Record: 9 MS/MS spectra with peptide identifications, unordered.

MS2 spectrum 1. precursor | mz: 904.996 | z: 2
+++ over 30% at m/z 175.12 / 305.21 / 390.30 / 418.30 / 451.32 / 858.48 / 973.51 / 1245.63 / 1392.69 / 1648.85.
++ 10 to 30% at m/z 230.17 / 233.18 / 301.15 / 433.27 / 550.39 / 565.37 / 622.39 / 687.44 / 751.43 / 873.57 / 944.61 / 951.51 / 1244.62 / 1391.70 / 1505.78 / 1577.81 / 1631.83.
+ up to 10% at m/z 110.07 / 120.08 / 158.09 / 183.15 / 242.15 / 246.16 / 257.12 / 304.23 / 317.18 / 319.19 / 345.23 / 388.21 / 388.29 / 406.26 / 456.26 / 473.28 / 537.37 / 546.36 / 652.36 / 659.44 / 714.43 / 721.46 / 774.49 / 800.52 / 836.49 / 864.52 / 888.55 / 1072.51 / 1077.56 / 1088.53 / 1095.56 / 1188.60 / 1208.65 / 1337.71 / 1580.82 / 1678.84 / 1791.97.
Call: [TMTpro]-LFGVDDGSLQQVAR (very strong, 99%)
From protein: Immunity-related GTPase family M protein 3 (Igtp, Q9DCE9)
Residues the ladder does not order: G7-S8
Marked peaks:
mz,ion
120.08,imm(F)
158.09,y1-NH3+
175.12,y1+
242.15,internal LQ
246.16,y2+
257.12,internal QQ
305.21,tag ion
345.23,y3+
390.30,a1+
418.30,b1+
456.26,y4-NH3+
473.28,y4+
537.37,a2+
565.37,b2+
622.39,b3+
714.43,y6+
721.46,b4+
836.49,b5+
858.48,y8+
951.51,b6+
973.51,y9+
1077.56,b8-H2O+
1088.53,y10+
1095.56,b8+
1208.65,b9+
1244.62,y12+
1391.70,y13+

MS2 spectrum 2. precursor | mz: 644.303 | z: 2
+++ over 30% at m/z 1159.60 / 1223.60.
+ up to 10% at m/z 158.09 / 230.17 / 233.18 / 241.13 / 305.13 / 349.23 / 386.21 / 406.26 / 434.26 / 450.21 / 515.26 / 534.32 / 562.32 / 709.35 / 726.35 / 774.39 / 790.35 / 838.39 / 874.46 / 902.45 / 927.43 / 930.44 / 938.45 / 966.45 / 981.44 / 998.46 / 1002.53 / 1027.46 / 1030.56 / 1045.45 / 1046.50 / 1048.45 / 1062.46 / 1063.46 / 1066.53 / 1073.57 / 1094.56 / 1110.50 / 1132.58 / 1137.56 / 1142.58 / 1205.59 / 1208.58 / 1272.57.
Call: [TMTpro]-EQM[Oxidation]EQM[Oxidation]R (strong, 90%)
From protein: Cingulin-like protein 1 (Cgnl1, Q6AW69)
Residues the ladder does not order: M6-R7
Marked peaks:
mz,ion
158.09,y1-NH3+
305.13,y2-NH3+
386.21,y3-CH4SO+
406.26,a1+
434.26,b1+
450.21,y3+
515.26,y4-CH4SO+
534.32,a2+
562.32,b2+
709.35,b3+
774.39,b4-CH4SO+
790.35,y6-CH4SO+
838.39,b4+
902.45,b5-CH4SO+
938.45,a5+
966.45,b5+

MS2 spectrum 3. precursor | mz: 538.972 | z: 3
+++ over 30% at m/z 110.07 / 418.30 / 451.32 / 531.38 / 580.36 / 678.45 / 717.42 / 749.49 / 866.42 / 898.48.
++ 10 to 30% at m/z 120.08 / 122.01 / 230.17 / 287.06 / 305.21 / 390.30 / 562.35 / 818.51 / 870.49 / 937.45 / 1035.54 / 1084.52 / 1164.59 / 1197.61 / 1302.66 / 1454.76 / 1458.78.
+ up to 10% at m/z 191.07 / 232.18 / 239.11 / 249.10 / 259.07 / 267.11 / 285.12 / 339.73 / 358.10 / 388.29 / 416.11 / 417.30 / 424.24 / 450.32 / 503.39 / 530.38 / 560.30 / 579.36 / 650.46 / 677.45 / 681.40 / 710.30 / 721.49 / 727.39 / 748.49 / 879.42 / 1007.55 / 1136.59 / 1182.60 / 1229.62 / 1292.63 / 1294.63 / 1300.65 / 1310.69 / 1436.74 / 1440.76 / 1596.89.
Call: [+304.2071]-LIFAC[+45.9877]HEK[+304.2071] (strong, 90%)
From protein: Protein S100-A9 (S100a9, P31725)
Marked peaks:
mz,ion
110.07,imm(H)
120.08,imm(F)
239.11,internal HE-CO
249.10,internal HE-H2O
259.07,internal C[+45.9877]H-CO
267.11,internal HE
287.06,internal C[+45.9877]H
305.21,tag ion
358.10,internal AC[+45.9877]H
390.30,a1+
416.11,internal C[+45.9877]HE
418.30,b1+
451.32,y1+
503.39,a2+
531.38,b2+
562.35,y2-H2O+
580.36,y2+
650.46,a3+
678.45,b3+
717.42,y3+
721.49,a4+
749.49,b4+
866.42,y4+
870.49,a5+
898.48,b5+
937.45,y5+
1007.55,a6+
1035.54,b6+
1084.52,y6+
1136.59,a7+
1164.59,b7+
1197.61,y7+

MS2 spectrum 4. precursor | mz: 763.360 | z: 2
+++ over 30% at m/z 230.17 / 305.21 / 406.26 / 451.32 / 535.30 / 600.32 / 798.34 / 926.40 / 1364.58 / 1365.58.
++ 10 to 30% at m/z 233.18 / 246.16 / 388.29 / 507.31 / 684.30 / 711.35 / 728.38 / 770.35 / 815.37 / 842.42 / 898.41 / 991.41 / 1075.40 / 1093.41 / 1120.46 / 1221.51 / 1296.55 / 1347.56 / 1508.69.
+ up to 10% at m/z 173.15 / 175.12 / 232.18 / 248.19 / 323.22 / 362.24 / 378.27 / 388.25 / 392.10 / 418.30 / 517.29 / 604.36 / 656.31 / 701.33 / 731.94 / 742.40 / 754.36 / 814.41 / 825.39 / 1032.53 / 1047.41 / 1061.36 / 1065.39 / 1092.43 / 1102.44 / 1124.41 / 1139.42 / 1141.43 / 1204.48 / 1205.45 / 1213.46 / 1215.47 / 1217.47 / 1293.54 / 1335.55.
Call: [+304.2071]-TEC[+45.9877]NQC[+45.9877]K[+304.2071] (strong, 90%)
From protein: RNA-binding protein EWS (Ewsr1, Q61545)
Marked peaks:
mz,ion
305.21,tag ion
378.27,a1+
392.10,internal C[+45.9877]NQ
406.26,b1+
451.32,y1+
507.31,a2+
517.29,b2-H2O+
535.30,b2+
600.32,y2+
656.31,a3+
684.30,b3+
711.35,y3-NH3+
728.38,y3+
754.36,precursor-H2O++
770.35,a4+
798.34,b4+
825.39,y4-NH3+
842.42,y4+
898.41,a5+
926.40,b5+
991.41,y5+
1047.41,a6+
1075.40,b6+
1102.44,y6-H2O+
1120.46,y6+

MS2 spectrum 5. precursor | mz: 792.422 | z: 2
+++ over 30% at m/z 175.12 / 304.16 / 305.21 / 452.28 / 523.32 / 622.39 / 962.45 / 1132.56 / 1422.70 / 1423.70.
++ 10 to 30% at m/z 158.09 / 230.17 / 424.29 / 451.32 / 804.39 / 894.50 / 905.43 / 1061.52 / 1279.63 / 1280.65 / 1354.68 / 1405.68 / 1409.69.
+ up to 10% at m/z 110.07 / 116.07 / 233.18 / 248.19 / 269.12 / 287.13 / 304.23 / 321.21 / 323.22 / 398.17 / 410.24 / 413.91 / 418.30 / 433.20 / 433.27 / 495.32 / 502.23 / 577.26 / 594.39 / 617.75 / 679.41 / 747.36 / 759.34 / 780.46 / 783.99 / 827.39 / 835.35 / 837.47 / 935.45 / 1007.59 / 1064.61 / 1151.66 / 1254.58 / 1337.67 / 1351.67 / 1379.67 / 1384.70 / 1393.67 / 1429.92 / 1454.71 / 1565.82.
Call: [TMTpro]-FAVGTGGLGSEER (very strong, 99%)
From protein: Beta-1,3-galactosyltransferase 6 (B3galt6, Q91Z92)
Residues the ladder does not order: none
Marked peaks:
mz,ion
158.09,y1-NH3+
175.12,y1+
287.13,y2-NH3+
304.16,y2+
305.21,tag ion
424.29,a1+
433.20,y3+
452.28,b1+
495.32,a2+
502.23,y4-H2O+
523.32,b2+
577.26,y5+
594.39,a3+
622.39,b3+
679.41,b4+
747.36,y7+
780.46,b5+
804.39,y8+
837.47,b6+
894.50,b7+
905.43,y9+
962.45,y10+
1007.59,b8+
1061.52,y11+
1064.61,b9+
1132.56,y12+

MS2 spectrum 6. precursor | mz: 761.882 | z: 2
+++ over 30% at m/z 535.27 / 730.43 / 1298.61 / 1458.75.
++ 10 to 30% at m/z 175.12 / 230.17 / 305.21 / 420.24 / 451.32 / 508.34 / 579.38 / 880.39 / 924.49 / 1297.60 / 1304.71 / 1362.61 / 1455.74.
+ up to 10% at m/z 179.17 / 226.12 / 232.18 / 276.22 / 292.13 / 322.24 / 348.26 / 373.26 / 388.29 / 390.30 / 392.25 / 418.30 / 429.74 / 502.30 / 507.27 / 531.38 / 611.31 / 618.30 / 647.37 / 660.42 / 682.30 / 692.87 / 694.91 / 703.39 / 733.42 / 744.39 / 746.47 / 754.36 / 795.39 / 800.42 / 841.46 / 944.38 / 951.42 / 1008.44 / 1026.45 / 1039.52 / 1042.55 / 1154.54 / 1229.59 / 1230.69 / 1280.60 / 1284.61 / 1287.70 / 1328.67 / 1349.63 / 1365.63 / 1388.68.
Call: [+304.2071]-DDM[+15.9949]LC[+45.9877]AGK[+304.2071] (strong, 90%)
Marked peaks:
mz,ion
305.21,tag ion
392.25,a1+
420.24,b1+
451.32,y1+
507.27,a2+
508.34,y2+
535.27,b2+
579.38,y3+
618.30,b3-CH4SO+
682.30,b3+
795.39,b4+
841.46,y5+
880.39,b5-CH4SO+
924.49,y6-CH4SO+
944.38,b5+
951.42,b6-CH4SO+
1008.44,b7-CH4SO+
1039.52,y7-CH4SO+

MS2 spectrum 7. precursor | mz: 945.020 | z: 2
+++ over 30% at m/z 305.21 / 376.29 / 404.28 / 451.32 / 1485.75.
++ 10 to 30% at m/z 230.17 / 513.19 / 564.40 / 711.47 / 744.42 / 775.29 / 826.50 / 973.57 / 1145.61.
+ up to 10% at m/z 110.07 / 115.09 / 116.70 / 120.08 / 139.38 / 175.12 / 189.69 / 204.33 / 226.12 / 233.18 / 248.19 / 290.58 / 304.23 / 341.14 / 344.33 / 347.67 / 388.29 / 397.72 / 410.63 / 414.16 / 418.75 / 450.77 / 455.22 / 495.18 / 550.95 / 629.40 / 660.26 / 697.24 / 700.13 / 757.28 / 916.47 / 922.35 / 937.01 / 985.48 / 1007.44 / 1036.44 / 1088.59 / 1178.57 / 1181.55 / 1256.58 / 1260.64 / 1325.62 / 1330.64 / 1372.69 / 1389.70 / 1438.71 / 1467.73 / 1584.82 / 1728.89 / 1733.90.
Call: [TMTpro]-VPQDGDFDFLK[TMTpro] (very strong, 99%)
From protein: Serine/threonine-protein kinase 3 (Stk3, Q9JI10)
Residues the ladder does not order: P2-Q3
Marked peaks:
mz,ion
120.08,imm(F)
226.12,internal PQ
305.21,tag ion
341.14,internal PQD
376.29,a1+
404.28,b1+
451.32,y1+
513.19,internal PQDGD
564.40,y2+
629.40,b3+
660.26,internal PQDGDF
711.47,y3+
744.42,b4+
826.50,y4+
916.47,b6+
973.57,y5+
1088.59,y6+
1145.61,y7+
1178.57,b8+
1260.64,y8+
1325.62,b9+
1438.71,b10+
1467.73,y10-H2O+
1485.75,y10+

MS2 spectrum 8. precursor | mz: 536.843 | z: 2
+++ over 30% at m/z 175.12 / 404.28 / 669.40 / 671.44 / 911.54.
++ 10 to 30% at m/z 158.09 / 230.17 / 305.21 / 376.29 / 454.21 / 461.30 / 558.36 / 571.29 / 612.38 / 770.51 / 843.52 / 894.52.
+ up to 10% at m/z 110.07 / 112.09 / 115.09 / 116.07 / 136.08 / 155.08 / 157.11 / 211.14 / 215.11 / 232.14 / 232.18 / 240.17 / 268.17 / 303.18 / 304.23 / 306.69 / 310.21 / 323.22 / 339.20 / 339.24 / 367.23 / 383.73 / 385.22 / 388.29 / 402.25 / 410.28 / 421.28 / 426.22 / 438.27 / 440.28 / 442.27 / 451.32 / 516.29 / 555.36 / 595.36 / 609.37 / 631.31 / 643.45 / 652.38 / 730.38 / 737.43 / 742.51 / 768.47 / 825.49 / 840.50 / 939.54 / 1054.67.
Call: [TMTpro]-VGPLVAGR (very strong, 99%)
From protein: Platelet glycoprotein Ib alpha chain (Gp1ba, O35930)
Residues the ladder does not order: none
Marked peaks:
mz,ion
112.09,imm(R-NH3)
155.08,internal GP
157.11,y1-H2O+
158.09,y1-NH3+
175.12,y1+
211.14,internal PL
215.11,y2-NH3+
232.14,y2+
268.17,internal GPL
303.18,y3+
305.21,tag ion
306.69,y6++
310.21,internal PLV
367.23,internal GPLV
376.29,a1+
385.22,y4-NH3+
402.25,y4+
404.28,b1+
438.27,internal PLVAG
461.30,b2+
558.36,b3+
595.36,y6-NH3+
612.38,y6+
643.45,a4+
652.38,y7-NH3+
669.40,y7+
671.44,b4+
742.51,a5+
770.51,b5+

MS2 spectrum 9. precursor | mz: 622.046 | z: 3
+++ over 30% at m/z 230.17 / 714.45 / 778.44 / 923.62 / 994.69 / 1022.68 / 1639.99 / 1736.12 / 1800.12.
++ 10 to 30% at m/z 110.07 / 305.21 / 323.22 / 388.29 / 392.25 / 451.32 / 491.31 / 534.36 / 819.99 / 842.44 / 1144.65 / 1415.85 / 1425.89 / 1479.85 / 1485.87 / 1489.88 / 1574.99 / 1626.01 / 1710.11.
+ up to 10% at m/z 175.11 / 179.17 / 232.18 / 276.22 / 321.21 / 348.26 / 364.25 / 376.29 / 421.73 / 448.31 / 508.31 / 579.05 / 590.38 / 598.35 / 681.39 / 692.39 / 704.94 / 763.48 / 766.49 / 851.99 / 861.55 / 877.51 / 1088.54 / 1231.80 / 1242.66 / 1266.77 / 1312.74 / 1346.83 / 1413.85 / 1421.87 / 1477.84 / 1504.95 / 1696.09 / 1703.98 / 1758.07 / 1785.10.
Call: [TMTpro]-SVK[TMTpro]VPM[Oxidation]M[Oxidation]K[TMTpro] (very strong, 99%)
Residues the ladder does not order: P5-M6
Marked peaks:
mz,ion
305.21,tag ion
364.25,a1+
392.25,b1+
421.73,y4++
451.32,y1+
491.31,b2+
534.36,y2-CH4SO+
598.35,y2+
681.39,y3-CH4SO+
778.44,y4-CH4SO+
842.44,y4+
877.51,y5-CH4SO+
923.62,b3+
994.69,a4+
1022.68,b4+
1266.77,b6+

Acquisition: The sample under study is from Mus musculus. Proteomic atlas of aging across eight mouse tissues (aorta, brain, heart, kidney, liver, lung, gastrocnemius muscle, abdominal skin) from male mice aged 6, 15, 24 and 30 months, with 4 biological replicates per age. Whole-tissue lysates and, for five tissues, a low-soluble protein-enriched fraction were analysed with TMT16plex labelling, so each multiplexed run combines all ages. Digestion was done with trypsin. Mass spectrometer: Orbitrap Fusion Lumos.